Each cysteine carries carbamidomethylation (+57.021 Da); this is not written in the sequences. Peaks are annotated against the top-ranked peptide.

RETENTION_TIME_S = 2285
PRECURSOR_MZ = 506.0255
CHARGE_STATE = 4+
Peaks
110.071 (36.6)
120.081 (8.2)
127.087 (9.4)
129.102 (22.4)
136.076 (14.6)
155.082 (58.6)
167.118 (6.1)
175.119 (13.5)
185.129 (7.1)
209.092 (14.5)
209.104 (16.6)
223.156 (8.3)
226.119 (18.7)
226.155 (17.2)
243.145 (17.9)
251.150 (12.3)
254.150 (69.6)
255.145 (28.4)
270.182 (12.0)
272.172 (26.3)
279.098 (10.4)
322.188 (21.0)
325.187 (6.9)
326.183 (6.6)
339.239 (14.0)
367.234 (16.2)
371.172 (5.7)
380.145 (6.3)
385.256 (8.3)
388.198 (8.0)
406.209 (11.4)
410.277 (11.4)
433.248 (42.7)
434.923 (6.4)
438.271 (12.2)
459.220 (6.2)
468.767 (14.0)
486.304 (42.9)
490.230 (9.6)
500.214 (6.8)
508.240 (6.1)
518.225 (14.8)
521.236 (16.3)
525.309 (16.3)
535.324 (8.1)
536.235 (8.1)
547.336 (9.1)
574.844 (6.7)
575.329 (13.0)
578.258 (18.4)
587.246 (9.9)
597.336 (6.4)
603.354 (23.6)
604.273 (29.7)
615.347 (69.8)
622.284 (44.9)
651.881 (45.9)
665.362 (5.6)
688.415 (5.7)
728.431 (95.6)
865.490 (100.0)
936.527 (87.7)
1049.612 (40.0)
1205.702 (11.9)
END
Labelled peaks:
175.12  y1+
272.17  y2+
385.26  y3+
486.30  y4+
615.35  y5+
728.43  y6+
865.49  y7+
433.25  y7++
936.53  y8+
468.77  y8++
1049.61  y9+
525.31  y9++
574.84  y10++
1205.70  y11+
603.35  y11++
651.88  y12++
434.92  y12+++
243.15  b2+
406.21  b3+
521.24  b4+
622.28  b5+
255.15  y2-NH3+
597.34  y5-H2O+
226.12  b2-NH3+
388.20  b3-H2O+
604.27  b5-H2O+
127.09  int. PG-CO
155.08  int. PG
185.13  int. LA
209.10  int. AH
223.16  int. HL-CO
251.15  int. HL
254.15  int. PGV
270.18  int. GVL
279.10  int. YD
322.19  int. LAH
367.23  int. PGVL
380.15  int. YDT
438.27  int. PGVLA
508.24  int. KYDT
535.32  int. PPGVLA
575.33  int. PGVLAH
110.07  imm(H)
136.08  imm(Y)
Potential peptides:
1. NKYDTPPGVLAHLETLPR (almost certain)
Chemical formula: C91H145N25O27
Calculated monoisotopic mass: 2020.0742 Da
Intensity explained: 85%
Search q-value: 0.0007

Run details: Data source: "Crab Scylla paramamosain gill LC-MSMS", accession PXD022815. Sample from Scylla paramamosain. The proteins were cleaved with trypsin. Note that the data were acquired on Orbitrap Fusion Lumos with HCD fragmentation.